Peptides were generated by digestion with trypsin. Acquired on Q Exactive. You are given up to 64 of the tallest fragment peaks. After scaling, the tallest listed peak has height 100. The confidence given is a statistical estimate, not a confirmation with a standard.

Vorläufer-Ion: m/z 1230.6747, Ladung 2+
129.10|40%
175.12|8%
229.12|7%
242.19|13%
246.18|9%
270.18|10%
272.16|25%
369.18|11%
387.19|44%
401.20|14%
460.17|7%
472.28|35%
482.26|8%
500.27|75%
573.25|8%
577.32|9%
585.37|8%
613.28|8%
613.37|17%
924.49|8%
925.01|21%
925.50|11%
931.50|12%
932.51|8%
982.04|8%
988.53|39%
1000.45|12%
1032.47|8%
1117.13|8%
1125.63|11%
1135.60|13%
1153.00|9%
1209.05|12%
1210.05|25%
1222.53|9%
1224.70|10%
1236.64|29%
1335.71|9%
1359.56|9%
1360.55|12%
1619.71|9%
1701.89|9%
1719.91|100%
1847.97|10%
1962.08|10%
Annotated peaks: no ion series assigned
Hits: unidentified
Measured neutral mass: 2459.335 Da